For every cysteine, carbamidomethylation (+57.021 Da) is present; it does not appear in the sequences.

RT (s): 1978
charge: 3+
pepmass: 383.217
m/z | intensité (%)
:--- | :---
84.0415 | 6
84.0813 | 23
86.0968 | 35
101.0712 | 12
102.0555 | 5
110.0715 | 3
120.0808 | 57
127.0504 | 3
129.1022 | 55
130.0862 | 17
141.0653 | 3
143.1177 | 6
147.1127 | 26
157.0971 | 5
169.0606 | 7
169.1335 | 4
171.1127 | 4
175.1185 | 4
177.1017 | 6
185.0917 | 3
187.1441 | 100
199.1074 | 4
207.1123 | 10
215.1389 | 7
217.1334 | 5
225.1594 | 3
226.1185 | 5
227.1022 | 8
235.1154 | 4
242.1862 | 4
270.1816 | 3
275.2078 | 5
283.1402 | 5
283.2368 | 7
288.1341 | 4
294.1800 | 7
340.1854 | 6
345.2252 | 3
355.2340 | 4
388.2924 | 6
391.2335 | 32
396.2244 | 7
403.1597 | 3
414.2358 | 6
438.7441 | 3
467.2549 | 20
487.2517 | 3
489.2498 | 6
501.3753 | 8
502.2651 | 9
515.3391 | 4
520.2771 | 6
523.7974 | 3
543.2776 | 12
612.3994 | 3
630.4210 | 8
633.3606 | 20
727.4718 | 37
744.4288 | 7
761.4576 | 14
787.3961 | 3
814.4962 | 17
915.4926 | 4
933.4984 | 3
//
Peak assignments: y1 +K (147.1127); y2 +K (275.2078); y3 +L (388.2924); y4 +I (501.3753); y5 +E (630.4210); y6 +P (727.4718); y7 +S (814.4962); y1-H2O (129.1022); y1-NH3 (130.0862); y6-H2O++ (355.2340); b2-H2O (169.0606); b4-H2O (403.1597); a1 (102.0555); int(PEI) (340.1854); K-NH3 immonium (84.0813); L/I immonium (86.0968); F immonium (120.0808)
Best match: EGFSPEILKK
Reliability: 0.99
Calculated monoisotopic mass: 1146.6285 Da
Bond coverage: 7 of 9
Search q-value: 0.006
Protein match: DUF8035 domain-containing protein (SMACR_07878, A0A8S8ZGK2)
Species: Sordaria macrospora
Precursor neutral mass: 1146.629 Da
Order not fixed by the main ion series: E1-F3

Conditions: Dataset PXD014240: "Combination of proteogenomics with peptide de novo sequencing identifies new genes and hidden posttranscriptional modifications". Sample from Sordaria macrospora. Conditions of this sample: strain: R19027 (wild type); genotype: wild type; genome: PRJNA391581; material: mycelium; time: 7 days; medium: BMM liquid medium; method: trypsin digestion, pH 8. The digest was prepared with trypsin.